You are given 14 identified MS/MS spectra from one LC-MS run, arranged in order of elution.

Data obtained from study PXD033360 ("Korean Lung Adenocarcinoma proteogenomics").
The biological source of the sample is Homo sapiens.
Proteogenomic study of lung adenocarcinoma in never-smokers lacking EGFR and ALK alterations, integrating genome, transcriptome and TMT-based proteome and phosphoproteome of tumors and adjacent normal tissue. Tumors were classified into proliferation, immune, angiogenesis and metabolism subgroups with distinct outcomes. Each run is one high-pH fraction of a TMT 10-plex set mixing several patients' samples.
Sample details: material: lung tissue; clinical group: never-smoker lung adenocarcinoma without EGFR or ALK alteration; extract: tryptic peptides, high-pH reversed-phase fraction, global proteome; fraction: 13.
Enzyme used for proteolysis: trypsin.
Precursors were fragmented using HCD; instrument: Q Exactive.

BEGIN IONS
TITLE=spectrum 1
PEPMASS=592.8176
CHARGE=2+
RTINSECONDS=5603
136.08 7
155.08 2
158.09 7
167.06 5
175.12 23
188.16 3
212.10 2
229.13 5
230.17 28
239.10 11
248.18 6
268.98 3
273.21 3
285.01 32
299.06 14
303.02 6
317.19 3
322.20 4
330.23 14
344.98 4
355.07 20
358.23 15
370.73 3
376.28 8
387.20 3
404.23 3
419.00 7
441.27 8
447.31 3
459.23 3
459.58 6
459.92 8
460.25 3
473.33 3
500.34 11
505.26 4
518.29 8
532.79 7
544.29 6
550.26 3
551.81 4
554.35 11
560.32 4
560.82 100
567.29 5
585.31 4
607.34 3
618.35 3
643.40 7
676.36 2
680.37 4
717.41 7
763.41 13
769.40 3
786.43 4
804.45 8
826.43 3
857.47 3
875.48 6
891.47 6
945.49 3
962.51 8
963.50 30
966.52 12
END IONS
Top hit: (+229.16)-QM(+15.99)IYSAAR
Probability correct: 99%
Other candidates: none in contention
Monoisotopic mass: 1183.6222 Da
Precursor mass error: -1.3 ppm
Fragment matches: 136.08 (imm(Y)), 158.09 (y1-NH3), 175.12 (y1), 229.13 (y2-NH3), 230.17 (tag ion), 317.19 (y3), 330.23 (a1), 358.23 (b1), 387.20 (y4-NH3), 404.23 (y4), 441.27 (b2-CH4SO), 505.26 (b2), 550.26 (y5-NH3), 554.35 (b3-CH4SO), 560.82 (parent-CH4SO++), 567.29 (y5), 618.35 (b3), 680.37 (y6), 717.41 (b4-CH4SO), 763.41 (y7-CH4SO), 804.45 (b5-CH4SO), 875.48 (b6-CH4SO)

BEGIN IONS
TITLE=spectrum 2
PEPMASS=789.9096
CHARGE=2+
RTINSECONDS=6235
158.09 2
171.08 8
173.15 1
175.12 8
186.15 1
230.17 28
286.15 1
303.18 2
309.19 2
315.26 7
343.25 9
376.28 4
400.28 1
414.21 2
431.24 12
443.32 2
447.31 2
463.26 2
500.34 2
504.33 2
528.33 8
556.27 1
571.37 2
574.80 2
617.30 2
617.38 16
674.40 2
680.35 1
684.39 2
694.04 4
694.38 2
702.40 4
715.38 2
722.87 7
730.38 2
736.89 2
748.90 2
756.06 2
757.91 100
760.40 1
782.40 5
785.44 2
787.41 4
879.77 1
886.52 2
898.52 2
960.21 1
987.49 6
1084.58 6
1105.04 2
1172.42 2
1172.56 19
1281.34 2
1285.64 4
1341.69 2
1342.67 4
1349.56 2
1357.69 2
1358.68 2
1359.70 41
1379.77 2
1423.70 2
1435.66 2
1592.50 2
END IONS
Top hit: (+229.16)-LGQSSM(+15.99)LGEQGAR
Probability correct: 99%
Other candidates: none in contention
Monoisotopic mass: 1577.8034 Da
Precursor mass error: +0.8 ppm
Fragment matches: 158.09 (y1-NH3), 175.12 (y1), 230.17 (tag ion), 286.15 (y3-NH3), 303.18 (y3), 315.26 (a1), 343.25 (b1), 400.28 (b2), 414.21 (y4-NH3), 431.24 (y4), 500.34 (a3), 528.33 (b3), 617.30 (y6), 674.40 (a5), 684.39 (b5-H2O), 702.40 (b5), 730.38 (y7), 757.91 (parent-CH4SO++), 785.44 (b6-CH4SO), 898.52 (b7-CH4SO), 987.49 (y10-CH4SO), 1084.58 (b9-CH4SO), 1172.56 (y12-CH4SO)

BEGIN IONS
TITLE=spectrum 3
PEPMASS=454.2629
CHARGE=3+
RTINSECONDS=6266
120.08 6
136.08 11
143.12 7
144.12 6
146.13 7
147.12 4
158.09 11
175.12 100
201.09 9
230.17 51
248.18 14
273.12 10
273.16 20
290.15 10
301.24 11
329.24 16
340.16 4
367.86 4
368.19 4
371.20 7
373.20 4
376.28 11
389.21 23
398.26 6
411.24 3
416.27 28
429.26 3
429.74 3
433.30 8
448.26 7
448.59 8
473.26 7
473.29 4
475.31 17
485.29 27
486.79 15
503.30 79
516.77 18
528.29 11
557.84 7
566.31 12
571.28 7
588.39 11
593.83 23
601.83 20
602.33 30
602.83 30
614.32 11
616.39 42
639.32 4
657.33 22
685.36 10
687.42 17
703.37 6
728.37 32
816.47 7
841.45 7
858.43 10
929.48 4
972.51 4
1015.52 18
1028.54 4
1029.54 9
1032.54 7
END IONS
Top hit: (+229.16)-VSSLAERVDR
Probability correct: 99%
Other candidates: none in contention
Monoisotopic mass: 1359.7673 Da
Precursor mass error: -0.3 ppm
Fragment matches: 158.09 (y1-NH3), 175.12 (y1), 201.09 (int. AE), 230.17 (tag ion), 273.12 (y2-NH3), 273.16 (y4++), 290.15 (y2), 301.24 (a1), 329.24 (b1), 371.20 (y3-H2O), 373.20 (y6++), 389.21 (y3), 398.26 (b2-H2O), 416.27 (b2), 429.74 (y7++), 448.26 (parent-H2O+++), 448.59 (parent-NH3+++), 473.26 (y8++), 475.31 (a3), 485.29 (b3-H2O), 486.79 (b7++), 503.30 (b3), 516.77 (y9++), 528.29 (y4-NH3), 588.39 (a4), 593.83 (b9++), 616.39 (b4), 657.33 (y5-NH3), 687.42 (b5), 728.37 (y6-NH3), 816.47 (b6), 841.45 (y7-NH3), 1015.52 (y9-NH3), 1032.54 (y9)

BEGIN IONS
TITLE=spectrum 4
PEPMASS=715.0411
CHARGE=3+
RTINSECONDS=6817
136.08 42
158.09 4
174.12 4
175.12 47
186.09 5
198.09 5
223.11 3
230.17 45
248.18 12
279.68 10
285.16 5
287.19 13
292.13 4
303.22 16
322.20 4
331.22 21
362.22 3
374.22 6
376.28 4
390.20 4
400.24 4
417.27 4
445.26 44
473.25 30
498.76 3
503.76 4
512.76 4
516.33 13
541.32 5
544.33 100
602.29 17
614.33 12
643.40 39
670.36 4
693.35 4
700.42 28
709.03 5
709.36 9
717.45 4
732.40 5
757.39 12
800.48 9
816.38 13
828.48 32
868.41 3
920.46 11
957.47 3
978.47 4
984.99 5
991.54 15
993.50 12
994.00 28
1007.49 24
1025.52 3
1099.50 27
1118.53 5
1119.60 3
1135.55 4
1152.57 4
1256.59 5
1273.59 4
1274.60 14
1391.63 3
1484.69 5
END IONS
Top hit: (+229.16)-GSAVVGQYQSYSEQVRR
Probability correct: 99%
Other candidates: none in contention
Monoisotopic mass: 2142.1021 Da
Precursor mass error: -0.3 ppm
Fragment matches: 136.08 (imm(Y)), 158.09 (y1-NH3), 175.12 (y1), 186.09 (int. GQ), 230.17 (tag ion), 279.68 (y4++), 285.16 (int. VGQ), 287.19 (b1), 292.13 (int. QY), 331.22 (y2), 374.22 (b2), 417.27 (a3), 445.26 (b3), 503.76 (y8-H2O++), 512.76 (y8++), 516.33 (a4), 541.32 (y4-NH3), 544.33 (b4), 643.40 (b5), 670.36 (y5-NH3), 700.42 (b6), 709.03 (parent-H2O+++), 709.36 (parent-NH3+++), 757.39 (y6-NH3), 800.48 (a7), 828.48 (b7), 920.46 (y7-NH3), 991.54 (b8), 1007.49 (y8-NH3), 1119.60 (b9), 1135.55 (y9-NH3), 1152.57 (y9)

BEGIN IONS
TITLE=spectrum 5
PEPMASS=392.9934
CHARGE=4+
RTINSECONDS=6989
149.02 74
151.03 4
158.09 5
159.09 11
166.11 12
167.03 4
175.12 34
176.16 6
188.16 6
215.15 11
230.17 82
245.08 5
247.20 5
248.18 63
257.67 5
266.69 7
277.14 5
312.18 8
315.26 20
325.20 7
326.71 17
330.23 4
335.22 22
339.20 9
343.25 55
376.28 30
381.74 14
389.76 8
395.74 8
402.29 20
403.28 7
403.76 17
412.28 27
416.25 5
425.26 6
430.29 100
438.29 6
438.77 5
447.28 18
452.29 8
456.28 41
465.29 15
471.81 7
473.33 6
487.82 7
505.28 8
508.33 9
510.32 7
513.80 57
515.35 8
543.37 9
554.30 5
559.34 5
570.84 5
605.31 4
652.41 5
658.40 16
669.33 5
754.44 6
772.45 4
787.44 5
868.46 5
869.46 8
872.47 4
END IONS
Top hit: (+229.16)-LSLDELHRK(+229.16)
Probability correct: 99%
Other candidates: none in contention
Monoisotopic mass: 1567.9452 Da
Precursor mass error: -0.4 ppm
Fragment matches: 230.17 (tag ion), 245.08 (int. DE), 266.69 (y2++), 315.26 (a1), 326.71 (y3-NH3++), 335.22 (y3++), 343.25 (b1), 376.28 (y1), 402.29 (a2), 412.28 (b2-H2O), 430.29 (b2), 447.28 (y5-H2O++), 456.28 (y5++), 505.28 (y6-NH3++), 513.80 (y6++), 515.35 (y2-NH3), 543.37 (b3), 652.41 (y3-NH3), 658.40 (b4), 787.44 (b5)

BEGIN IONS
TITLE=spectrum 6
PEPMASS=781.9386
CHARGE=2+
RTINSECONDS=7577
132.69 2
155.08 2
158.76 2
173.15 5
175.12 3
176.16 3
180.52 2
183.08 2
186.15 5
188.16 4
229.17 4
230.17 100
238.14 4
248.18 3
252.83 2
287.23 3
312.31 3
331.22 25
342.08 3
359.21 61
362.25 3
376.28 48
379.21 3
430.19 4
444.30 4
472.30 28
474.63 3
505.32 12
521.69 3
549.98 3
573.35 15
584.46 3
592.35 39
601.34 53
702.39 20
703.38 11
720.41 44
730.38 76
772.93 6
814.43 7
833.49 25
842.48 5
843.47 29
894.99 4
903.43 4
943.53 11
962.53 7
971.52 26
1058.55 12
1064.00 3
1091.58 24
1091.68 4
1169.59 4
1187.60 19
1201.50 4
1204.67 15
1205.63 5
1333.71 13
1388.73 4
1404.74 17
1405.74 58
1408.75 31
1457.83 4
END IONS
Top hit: (+229.16)-ELEEIQSEK(+229.16)
Probability correct: 99%
Other candidates: none in contention
Monoisotopic mass: 1561.8605 Da
Precursor mass error: +1.4 ppm
Fragment matches: 230.17 (tag ion), 331.22 (a1), 359.21 (b1), 376.28 (y1), 444.30 (a2), 472.30 (b2), 505.32 (y2), 573.35 (a3), 592.35 (y3), 601.34 (b3), 702.39 (a4), 703.38 (y4-NH3), 720.41 (y4), 730.38 (b4), 772.93 (parent-H2O++), 833.49 (y5), 843.47 (b5), 943.53 (a6), 962.53 (y6), 971.52 (b6), 1058.55 (b7), 1091.58 (y7), 1169.59 (b8-H2O), 1187.60 (b8), 1204.67 (y8)

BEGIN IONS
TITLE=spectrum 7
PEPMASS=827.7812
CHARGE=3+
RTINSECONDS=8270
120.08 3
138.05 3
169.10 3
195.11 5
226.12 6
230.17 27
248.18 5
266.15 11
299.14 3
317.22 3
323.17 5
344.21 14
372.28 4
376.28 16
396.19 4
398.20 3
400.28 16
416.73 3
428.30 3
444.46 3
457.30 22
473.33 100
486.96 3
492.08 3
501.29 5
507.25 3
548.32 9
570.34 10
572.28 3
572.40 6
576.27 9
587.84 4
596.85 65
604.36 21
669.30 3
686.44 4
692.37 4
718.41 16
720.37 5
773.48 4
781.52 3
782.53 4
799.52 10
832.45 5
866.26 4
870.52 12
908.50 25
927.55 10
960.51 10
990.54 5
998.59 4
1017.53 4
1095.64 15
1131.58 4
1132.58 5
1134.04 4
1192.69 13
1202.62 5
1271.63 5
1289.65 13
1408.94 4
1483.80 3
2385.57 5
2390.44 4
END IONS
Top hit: (+229.16)-NLFNNQGNASPPAGPSNVPK(+229.16)
Probability correct: 99%
Other candidates: none in contention
Monoisotopic mass: 2480.3178 Da
Precursor mass error: +1.6 ppm
Fragment matches: 120.08 (imm(F)), 169.10 (int. PA), 195.11 (int. PP), 226.12 (int. PAG), 230.17 (tag ion), 266.15 (int. PPA), 299.14 (int. PSN), 323.17 (int. PPAG), 344.21 (b1), 376.28 (y1), 398.20 (int. PSNV), 457.30 (b2), 473.33 (y2), 507.25 (int. PPAGPS), 548.32 (y9++), 572.40 (y3), 587.84 (y10-H2O++), 596.85 (y10++), 604.36 (b3), 686.44 (y4), 718.41 (b4), 773.48 (y5), 832.45 (b5), 870.52 (y6), 927.55 (y7), 960.51 (b6), 998.59 (y8), 1017.53 (b7), 1095.64 (y9), 1131.58 (b8), 1132.58 (b8 iso1), 1192.69 (y10), 1202.62 (b9), 1271.63 (b10-H2O), 1289.65 (b10)

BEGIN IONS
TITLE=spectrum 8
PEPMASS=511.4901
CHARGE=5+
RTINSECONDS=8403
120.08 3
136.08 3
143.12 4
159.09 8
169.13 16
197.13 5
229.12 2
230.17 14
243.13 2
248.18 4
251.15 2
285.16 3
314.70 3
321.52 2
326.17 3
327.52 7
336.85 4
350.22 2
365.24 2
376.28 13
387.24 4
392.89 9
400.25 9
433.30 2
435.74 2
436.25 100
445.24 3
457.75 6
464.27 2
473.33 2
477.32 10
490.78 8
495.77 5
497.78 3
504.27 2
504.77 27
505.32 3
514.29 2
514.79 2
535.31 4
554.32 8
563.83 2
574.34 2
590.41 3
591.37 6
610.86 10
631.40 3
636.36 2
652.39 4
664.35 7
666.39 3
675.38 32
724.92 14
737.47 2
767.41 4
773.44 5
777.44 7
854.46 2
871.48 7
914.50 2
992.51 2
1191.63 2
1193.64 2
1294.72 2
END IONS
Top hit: (+229.16)-RLEAGDHPVELLARDFEK(+229.16)
Probability correct: 99%
Other candidates: none in contention
Monoisotopic mass: 2552.4117 Da
Precursor mass error: +1.0 ppm
Fragment matches: 120.08 (imm(F)), 169.13 (int. PV-CO), 197.13 (int. PV), 229.12 (int. VE), 230.17 (tag ion), 243.13 (int. LE), 314.70 (b3++), 326.17 (int. PVE), 336.85 (b7+++), 350.22 (b4++), 376.28 (y1), 436.25 (b6++), 445.24 (b10+++), 495.77 (b7-H2O++), 497.78 (y6++), 504.77 (b7++), 505.32 (y2), 554.32 (y7++), 610.86 (y8++), 652.39 (y3), 666.39 (y9-H2O++), 675.38 (y9++), 724.92 (y10++), 767.41 (y4), 773.44 (y11++), 854.46 (b6-NH3), 871.48 (b6)

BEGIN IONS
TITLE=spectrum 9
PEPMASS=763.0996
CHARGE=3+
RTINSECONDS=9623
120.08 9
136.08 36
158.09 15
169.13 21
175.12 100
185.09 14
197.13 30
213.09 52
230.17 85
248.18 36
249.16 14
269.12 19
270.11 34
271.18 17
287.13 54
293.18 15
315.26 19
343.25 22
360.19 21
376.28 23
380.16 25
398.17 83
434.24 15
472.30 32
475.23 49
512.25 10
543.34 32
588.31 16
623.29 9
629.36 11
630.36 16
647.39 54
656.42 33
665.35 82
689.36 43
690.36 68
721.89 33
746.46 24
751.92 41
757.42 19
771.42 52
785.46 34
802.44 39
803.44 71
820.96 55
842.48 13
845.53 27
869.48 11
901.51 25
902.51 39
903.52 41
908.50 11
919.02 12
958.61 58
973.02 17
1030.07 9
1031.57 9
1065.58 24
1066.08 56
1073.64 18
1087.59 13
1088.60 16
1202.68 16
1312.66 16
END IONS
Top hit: (+229.16)-IEAIEGSREDIVVPVYLR
Probability correct: 99%
Other candidates: none in contention
Monoisotopic mass: 2286.2786 Da
Precursor mass error: -0.7 ppm
Fragment matches: 136.08 (imm(Y)), 158.09 (y1-NH3), 169.13 (int. VP-CO), 175.12 (y1), 197.13 (int. VP), 230.17 (tag ion), 271.18 (y2-NH3), 315.26 (a1), 343.25 (b1), 360.19 (int. PVY), 434.24 (y3-NH3), 472.30 (b2), 543.34 (b3), 630.36 (y5-NH3), 647.39 (y5), 656.42 (b4), 665.35 (b10++), 721.89 (b11++), 746.46 (y6), 751.92 (y13++), 757.42 (parent-NH3+++), 771.42 (b12++), 785.46 (b5), 820.96 (b13++), 842.48 (b6), 845.53 (y7), 869.48 (b14++), 908.50 (y16++), 919.02 (b15++), 958.61 (y8), 973.02 (y17++), 1073.64 (y9), 1202.68 (y10), 1312.66 (b10-NH3)

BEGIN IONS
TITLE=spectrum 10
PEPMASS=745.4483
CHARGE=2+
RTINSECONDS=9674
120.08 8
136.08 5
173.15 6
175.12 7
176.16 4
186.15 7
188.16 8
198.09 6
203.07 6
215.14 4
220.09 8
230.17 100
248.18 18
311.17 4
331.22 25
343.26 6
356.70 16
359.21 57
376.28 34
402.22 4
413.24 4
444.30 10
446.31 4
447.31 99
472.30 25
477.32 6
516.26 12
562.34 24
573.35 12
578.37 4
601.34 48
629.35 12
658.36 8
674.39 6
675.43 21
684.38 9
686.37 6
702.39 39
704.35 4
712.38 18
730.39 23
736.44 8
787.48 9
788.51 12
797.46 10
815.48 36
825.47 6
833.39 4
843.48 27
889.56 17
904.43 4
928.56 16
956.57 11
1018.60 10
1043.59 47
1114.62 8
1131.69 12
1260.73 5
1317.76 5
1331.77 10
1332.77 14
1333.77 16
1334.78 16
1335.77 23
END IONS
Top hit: (+229.16)-ELETLLDAK(+229.16)
Probability correct: 99%
Other candidates: none in contention
Monoisotopic mass: 1488.8805 Da
Precursor mass error: +1.0 ppm
Fragment matches: 215.14 (int. TL), 230.17 (tag ion), 331.22 (a1), 359.21 (b1), 376.28 (y1), 413.24 (int. LLDA), 444.30 (a2), 447.31 (y2), 472.30 (b2), 562.34 (y3), 573.35 (a3), 601.34 (b3), 674.39 (a4), 675.43 (y4), 684.38 (b4-H2O), 702.39 (b4), 736.44 (parent-H2O++), 787.48 (a5), 788.51 (y5), 797.46 (b5-H2O), 815.48 (b5), 889.56 (y6), 928.56 (b6), 1018.60 (y7), 1043.59 (b7), 1114.62 (b8), 1131.69 (y8)

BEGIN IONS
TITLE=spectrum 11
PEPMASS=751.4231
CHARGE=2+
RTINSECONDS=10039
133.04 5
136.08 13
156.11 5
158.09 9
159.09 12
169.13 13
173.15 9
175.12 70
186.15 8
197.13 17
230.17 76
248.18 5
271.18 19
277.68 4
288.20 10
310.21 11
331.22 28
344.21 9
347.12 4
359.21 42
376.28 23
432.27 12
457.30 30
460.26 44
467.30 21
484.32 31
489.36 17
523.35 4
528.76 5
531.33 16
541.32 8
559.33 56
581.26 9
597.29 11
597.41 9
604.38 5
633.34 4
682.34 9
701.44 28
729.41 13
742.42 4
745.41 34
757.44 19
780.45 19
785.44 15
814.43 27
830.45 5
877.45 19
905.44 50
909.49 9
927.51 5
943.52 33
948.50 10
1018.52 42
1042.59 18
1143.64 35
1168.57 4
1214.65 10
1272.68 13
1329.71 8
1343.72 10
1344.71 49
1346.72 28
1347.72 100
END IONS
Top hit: (+229.16)-ETVWC(+57.02)LPVLR
Probability correct: 99%
Other candidates: none in contention
Monoisotopic mass: 1500.8326 Da
Precursor mass error: -0.6 ppm
Fragment matches: 133.04 (imm(C(cam))), 158.09 (y1-NH3), 159.09 (imm(W)), 169.13 (int. PV-CO), 175.12 (y1), 197.13 (int. PV), 230.17 (tag ion), 271.18 (y2-NH3), 288.20 (y2), 310.21 (int. LPV), 331.22 (a1), 347.12 (int. WC(+57.02)), 359.21 (b1), 432.27 (a2), 460.26 (b2), 467.30 (y4-NH3), 484.32 (y4), 531.33 (a3), 541.32 (b3-H2O), 559.33 (b3), 597.41 (y5), 742.42 (parent-H2O++), 745.41 (b4), 757.44 (y6), 877.45 (a5), 905.44 (b5), 943.52 (y7), 1018.52 (b6), 1042.59 (y8), 1143.64 (y9), 1214.65 (b8)

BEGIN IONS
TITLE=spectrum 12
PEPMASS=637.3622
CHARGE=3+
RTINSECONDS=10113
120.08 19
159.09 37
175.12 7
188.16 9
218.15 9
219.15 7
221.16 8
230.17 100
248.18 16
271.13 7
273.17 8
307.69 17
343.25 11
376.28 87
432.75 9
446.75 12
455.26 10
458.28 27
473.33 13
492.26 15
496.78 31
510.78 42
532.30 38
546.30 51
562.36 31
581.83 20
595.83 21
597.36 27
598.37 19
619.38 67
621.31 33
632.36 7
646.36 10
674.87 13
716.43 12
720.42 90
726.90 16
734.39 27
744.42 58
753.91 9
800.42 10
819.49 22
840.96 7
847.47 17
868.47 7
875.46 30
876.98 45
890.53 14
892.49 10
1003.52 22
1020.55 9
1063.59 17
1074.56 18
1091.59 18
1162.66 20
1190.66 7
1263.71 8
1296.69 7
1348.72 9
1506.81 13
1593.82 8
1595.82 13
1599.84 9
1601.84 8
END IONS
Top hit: (+229.16)-IDRFMQAVTGWK(+229.16)
Probability correct: 99%
Other candidates: none in contention
Monoisotopic mass: 1909.0650 Da
Precursor mass error: -0.1 ppm
Fragment matches: 120.08 (imm(F)), 159.09 (imm(W)), 230.17 (tag ion), 273.17 (y2-NH3++), 307.69 (b3++), 343.25 (b1), 376.28 (y1), 446.75 (b5++), 458.28 (b2), 510.78 (b6++), 546.30 (b7++), 562.36 (y2), 595.83 (b8++), 597.36 (b3-NH3), 619.38 (y3), 646.36 (b9++), 674.87 (b10++), 720.42 (y4), 726.90 (y10++), 744.42 (b4-NH3), 819.49 (y5), 875.46 (b5-NH3), 890.53 (y6), 892.49 (b5), 1003.52 (b6-NH3), 1020.55 (b6), 1063.59 (a7), 1074.56 (b7-NH3), 1091.59 (b7), 1162.66 (a8), 1190.66 (b8), 1296.69 (y9), 1348.72 (b10)

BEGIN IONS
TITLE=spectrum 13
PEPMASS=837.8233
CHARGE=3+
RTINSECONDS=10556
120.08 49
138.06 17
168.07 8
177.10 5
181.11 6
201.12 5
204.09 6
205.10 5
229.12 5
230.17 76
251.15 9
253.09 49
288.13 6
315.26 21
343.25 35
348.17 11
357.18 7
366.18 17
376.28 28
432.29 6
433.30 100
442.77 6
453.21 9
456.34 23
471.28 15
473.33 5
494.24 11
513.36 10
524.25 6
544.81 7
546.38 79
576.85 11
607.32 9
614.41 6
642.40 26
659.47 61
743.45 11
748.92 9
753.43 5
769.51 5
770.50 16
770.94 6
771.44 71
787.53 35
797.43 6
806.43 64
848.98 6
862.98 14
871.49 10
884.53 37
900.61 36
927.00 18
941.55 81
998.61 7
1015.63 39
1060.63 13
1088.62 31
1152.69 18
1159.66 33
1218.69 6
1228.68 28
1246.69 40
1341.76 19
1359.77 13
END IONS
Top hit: (+229.16)-ILGEELGFASLHDLQLLGK(+229.16)
Probability correct: 99%
Other candidates: none in contention
Monoisotopic mass: 2510.4514 Da
Precursor mass error: -1.3 ppm
Fragment matches: 120.08 (imm(F)), 177.10 (int. GF-CO), 201.12 (int. SL), 205.10 (int. GF), 229.12 (int. DL), 230.17 (tag ion), 251.15 (int. LH), 253.09 (int. HD), 315.26 (a1), 343.25 (b1), 357.18 (int. DLQ), 366.18 (int. LHD), 376.28 (y1), 433.30 (y2), 453.21 (int. SLHD), 456.34 (b2), 494.24 (int. HDLQ), 513.36 (b3), 546.38 (y3), 576.85 (y8++), 614.41 (a4), 642.40 (b4), 659.47 (y4), 743.45 (a5), 748.92 (b12++), 753.43 (b5-H2O), 770.50 (y5-NH3), 771.44 (b5), 787.53 (y5), 797.43 (b13-H2O++), 806.43 (b13++), 862.98 (b14++), 884.53 (b6), 900.61 (y6), 927.00 (b15++), 941.55 (b7), 998.61 (y7-NH3), 1015.63 (y7), 1060.63 (a8), 1088.62 (b8), 1152.69 (y8), 1159.66 (b9), 1218.69 (a10), 1228.68 (b10-H2O), 1246.69 (b10), 1341.76 (b11-H2O), 1359.77 (b11)

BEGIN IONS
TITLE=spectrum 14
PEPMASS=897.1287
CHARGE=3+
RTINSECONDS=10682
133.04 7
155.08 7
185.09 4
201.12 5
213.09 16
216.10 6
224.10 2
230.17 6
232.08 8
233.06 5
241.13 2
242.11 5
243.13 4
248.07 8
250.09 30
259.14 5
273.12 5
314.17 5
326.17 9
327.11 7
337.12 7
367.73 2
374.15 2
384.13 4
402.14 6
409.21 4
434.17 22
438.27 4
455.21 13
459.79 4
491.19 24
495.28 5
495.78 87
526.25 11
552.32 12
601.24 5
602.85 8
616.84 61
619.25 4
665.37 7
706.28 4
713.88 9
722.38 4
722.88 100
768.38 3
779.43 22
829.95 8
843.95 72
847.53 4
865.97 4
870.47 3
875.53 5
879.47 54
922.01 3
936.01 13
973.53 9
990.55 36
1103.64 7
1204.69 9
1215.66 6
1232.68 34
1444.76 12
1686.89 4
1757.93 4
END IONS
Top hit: (+229.16)-RFQTIDIEPDIEALLSQGPSC(+57.02)A
Probability correct: 99%
Other candidates: none in contention
Monoisotopic mass: 2688.3632 Da
Precursor mass error: +0.4 ppm
Fragment matches: 133.04 (imm(C(cam))), 155.08 (int. GP), 185.09 (int. PS), 201.12 (int. LS), 213.09 (int. PD), 216.10 (int. SQ), 224.10 (int. GPS-H2O), 230.17 (tag ion), 232.08 (y2-H2O), 242.11 (int. GPS), 243.13 (int. IE), 248.07 (int. SC(+57.02)), 250.09 (y2), 273.12 (int. SQG), 314.17 (int. IEA), 326.17 (int. PDI), 337.12 (y3), 402.14 (int. GPSC(+57.02)), 434.17 (y4), 438.27 (b5++), 455.21 (int. DIEP), 491.19 (y5), 495.78 (b6++), 526.25 (int. PDIEA), 552.32 (b7++), 601.24 (y6-H2O), 616.84 (b8++), 619.25 (y6), 665.37 (b9++), 706.28 (y7), 713.88 (b10-H2O++), 722.88 (b10++), 779.43 (b11++), 843.95 (b12++), 847.53 (a5), 870.47 (b13-H2O++), 875.53 (b5), 879.47 (b13++), 936.01 (b14++), 973.53 (b6-NH3), 990.55 (b6), 1103.64 (b7), 1204.69 (a8), 1215.66 (b8-NH3), 1232.68 (b8), 1444.76 (b10), 1686.89 (b12), 1757.93 (b13)